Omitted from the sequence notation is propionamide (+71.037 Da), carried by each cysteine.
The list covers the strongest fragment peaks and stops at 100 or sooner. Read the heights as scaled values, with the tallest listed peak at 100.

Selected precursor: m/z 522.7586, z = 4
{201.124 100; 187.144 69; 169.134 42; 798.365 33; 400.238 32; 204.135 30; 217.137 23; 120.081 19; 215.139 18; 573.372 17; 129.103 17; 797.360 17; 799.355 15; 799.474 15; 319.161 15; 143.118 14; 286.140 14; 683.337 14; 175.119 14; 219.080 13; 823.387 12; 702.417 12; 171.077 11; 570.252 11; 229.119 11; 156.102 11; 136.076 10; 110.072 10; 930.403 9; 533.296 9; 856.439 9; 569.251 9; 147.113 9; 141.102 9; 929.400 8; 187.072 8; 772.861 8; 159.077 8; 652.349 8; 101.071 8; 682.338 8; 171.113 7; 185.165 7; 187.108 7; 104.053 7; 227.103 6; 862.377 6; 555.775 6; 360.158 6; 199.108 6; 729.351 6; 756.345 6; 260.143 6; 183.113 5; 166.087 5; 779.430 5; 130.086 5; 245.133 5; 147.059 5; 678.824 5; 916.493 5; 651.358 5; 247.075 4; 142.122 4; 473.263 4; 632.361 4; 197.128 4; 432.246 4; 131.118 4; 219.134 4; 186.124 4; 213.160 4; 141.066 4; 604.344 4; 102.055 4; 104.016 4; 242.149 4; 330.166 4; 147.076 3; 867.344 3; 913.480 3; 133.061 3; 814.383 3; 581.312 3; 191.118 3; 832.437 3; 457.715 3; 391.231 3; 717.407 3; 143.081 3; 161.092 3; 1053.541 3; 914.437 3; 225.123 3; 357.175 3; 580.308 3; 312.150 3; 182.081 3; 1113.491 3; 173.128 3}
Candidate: DITLTSTCEHHFVTIDGK
P(correct): 99%
Other candidates: none found
PTMs: only the fixed ones
Formula: C90H142N24O31S
Theoretical neutral mass: 2086.9994 Da
Mass error: +2.8 ppm
Explained intensity: 32%
Bonds covered: 15 of 17
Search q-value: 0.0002
Observed mass: 2087.005 Da
Stretches of unproven order: D1-I2, C8-E9
Explained peaks:
mz,ion
147.11,y1+
204.14,y2+
319.16,y3+
432.25,y4+
533.30,y5+
632.36,y6+
779.43,y7+
916.49,y8+
1053.54,y9+
678.82,y11++
729.35,y12++
772.86,y13++
823.39,y14++
229.12,b2+
330.17,b3+
129.10,y1-H2O+
130.09,y1-NH3+
186.12,y2-H2O+
187.11,y2-NH3+
814.38,y14-H2O++
201.12,a2+
286.14,IDG internal
102.06,Imm-E
110.07,Imm-H
120.08,Imm-F

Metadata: The digesting enzyme was trypsin. Spectra were acquired on Q Exactive.